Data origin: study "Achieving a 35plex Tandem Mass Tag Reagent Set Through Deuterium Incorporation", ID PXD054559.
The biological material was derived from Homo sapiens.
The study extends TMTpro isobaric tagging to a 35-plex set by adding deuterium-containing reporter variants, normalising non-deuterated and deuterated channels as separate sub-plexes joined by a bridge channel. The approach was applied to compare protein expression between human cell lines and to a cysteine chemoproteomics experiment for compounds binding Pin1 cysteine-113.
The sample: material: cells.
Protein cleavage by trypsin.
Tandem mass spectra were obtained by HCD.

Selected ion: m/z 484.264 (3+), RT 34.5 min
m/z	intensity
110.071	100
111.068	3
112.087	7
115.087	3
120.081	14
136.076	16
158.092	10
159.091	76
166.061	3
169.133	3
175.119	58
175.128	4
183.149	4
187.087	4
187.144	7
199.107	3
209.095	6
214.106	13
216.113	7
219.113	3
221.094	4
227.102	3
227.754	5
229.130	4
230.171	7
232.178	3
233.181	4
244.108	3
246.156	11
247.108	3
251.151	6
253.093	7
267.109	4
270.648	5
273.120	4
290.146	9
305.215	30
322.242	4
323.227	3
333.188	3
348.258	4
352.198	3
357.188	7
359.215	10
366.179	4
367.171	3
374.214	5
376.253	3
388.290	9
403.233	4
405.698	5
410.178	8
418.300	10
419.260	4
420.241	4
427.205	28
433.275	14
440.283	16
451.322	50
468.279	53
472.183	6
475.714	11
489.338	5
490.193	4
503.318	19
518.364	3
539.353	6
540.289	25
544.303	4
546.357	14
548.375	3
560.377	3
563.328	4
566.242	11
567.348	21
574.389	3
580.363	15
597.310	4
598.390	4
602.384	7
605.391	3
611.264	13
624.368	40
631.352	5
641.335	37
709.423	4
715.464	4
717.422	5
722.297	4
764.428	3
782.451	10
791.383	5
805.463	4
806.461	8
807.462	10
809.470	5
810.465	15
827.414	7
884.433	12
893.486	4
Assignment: [TMTpro]-YVGWTLHDR 99%
Modified residues: a TMTpro tag on the N-terminus | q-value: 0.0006 | Organism: Homo sapiens | Stretches of unproven order: none
Peak identities: y1 175.119, y2 290.146, y3 427.205, y3(2+) 214.106, y4 540.289, y4(2+) 270.648, y5 641.335, y6 827.414, y7 884.433, b1 468.279, b2 567.348, b3 624.368, y1-NH3 158.092, y2-NH3 273.120, y3-NH3 410.178, y6-NH3(2+) 405.698, b5-H2O 893.486, a1 440.283, a2 539.353, internal GW-CO 216.113, internal GW 244.108, internal LH 251.151, internal HD 253.093, internal TLH 352.198, internal LHD 366.179, imm H 110.071, imm R-NH3 112.087, imm Y 136.076, imm W 159.091, tag ion 305.215